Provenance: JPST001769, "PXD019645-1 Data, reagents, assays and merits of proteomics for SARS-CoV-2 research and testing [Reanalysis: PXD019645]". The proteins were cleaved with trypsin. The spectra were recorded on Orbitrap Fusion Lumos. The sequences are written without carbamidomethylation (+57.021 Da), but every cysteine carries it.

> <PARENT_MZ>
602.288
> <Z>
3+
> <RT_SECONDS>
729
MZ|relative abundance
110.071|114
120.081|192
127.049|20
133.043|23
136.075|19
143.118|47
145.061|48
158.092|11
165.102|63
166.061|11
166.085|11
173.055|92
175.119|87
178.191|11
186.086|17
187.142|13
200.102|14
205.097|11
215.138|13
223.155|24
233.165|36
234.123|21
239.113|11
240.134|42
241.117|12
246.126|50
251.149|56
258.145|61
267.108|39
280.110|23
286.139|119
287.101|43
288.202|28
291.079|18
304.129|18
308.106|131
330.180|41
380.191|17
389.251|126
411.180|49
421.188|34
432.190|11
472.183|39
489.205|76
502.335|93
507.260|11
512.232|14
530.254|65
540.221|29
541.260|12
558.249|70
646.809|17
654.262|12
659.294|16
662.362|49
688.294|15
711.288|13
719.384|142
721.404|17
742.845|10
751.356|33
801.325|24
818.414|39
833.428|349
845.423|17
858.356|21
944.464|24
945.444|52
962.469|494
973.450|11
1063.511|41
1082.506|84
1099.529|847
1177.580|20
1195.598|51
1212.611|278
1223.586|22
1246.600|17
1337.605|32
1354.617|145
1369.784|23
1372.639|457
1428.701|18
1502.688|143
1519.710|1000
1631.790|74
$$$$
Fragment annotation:
  175.119 y1
  288.202 y2
  389.251 y3
  502.335 y4
  662.362 y5
  719.384 y6
  833.428 y7
  962.469 y8
  1099.529 y9
  1212.611 y10
  1372.639 y11
  1519.710 y12
  173.055 b2
  286.139 b3
  158.092 y1-NH3
  944.464 y8-H2O
  945.444 y8-NH3
  1082.506 y9-NH3
  541.260 y9-H2O(2+)
  1502.688 y12-NH3
  751.356 y12-H2O(2+)
  145.061 a2
  258.145 a3
  187.142 internal IT-CO
  215.138 internal IT
  223.155 internal LH-CO
  239.113 internal HE-CO
  251.149 internal LH
  267.108 internal HE
  280.110 internal FC-CO
  308.106 internal FC
  380.191 internal LHE
  411.180 internal CLH
  421.188 internal LFC
  432.190 internal GCIT
  540.221 internal CLHE
  558.249 internal FCLH
  110.071 imm(H)
  120.081 imm(F)
  133.043 imm(C(cam))
Rank 1: DGLFCLHENGCITLR
Conf.: confident
Elemental formula: C76H121N23O24S2
Calculated monoisotopic mass: 1803.8396 Da
Intensity explained: 80%
Bonds covered: 13 of 14
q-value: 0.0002